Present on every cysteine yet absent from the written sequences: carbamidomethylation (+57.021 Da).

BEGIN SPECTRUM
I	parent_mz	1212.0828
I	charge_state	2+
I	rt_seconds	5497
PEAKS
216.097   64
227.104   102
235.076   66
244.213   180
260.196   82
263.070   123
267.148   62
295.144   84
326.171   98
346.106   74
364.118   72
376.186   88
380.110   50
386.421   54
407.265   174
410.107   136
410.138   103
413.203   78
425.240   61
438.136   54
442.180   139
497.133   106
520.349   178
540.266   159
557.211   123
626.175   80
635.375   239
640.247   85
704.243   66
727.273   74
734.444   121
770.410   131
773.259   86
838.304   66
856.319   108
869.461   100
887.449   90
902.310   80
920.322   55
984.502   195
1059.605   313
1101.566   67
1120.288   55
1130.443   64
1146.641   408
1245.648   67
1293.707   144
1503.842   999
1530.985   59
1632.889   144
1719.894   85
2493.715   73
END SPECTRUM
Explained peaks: 260.20: y_2 +IK, 407.27: y_3 +F, 520.35: y_4 +L, 635.38: y_5 +D, 734.44: y_6 +V, 1059.61: y_9 +PEV, 1146.64: y_10 +S, 1293.71: y_11 +F, 1503.84: y_13 +PL, 1632.89: y_14 +E, 295.14: b_2 +FF, 442.18: b_3 +M[Oxidation], 557.21: b_4 +D, 704.24: b_5 +M[Oxidation], 920.32: b_7 +SE, 1130.44: b_9 +PL, 640.25: b_5-64, 727.27: b_6-64, 773.26: b_6-18, 856.32: b_7-64, 902.31: b_7-18, 267.15: a_2, 227.10: internal EP, 235.08: internal M[Oxidation]S, 263.07: internal M[Oxidation]D, 326.17: internal PEV, 346.11: internal M[Oxidation]SE-18, 364.12: internal M[Oxidation]SE, 376.19: internal DLF, 410.11: internal M[Oxidation]DM[Oxidation], 410.14: internal FM[Oxidation]D, 413.20: internal SPEV, 425.24: internal PEVV, 497.13: internal M[Oxidation]DM[Oxidation]S, 540.27: internal PEVVD
Call: FFM[Oxidation]DM[Oxidation]SEPLFSPEVVDLFIK (confidence 0.99)
Precursor mass error: +1.4 ppm
Matched intensity: 78%
Backbone bonds with an ion: 14 of 19
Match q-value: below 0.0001
Protein match: Rho-GAP domain-containing protein (EHI_136460, C4M2B5)
Protein's organism: Entamoeba histolytica
Neutral mass: 2422.151 Da

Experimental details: The sample analysed here came from Entamoeba histolytica HM-1:IMSS. Conditions of this sample: strain: HM-1:IMSS; material: trophozoites; genotype: empty vector (pEhEx-HA mock); treatment: DSP crosslinking; medium: BIS medium; extract: anti-HA co-immunoprecipitation eluate. enzyme=trypsin. Mass spectrometer: Orbitrap Fusion Lumos.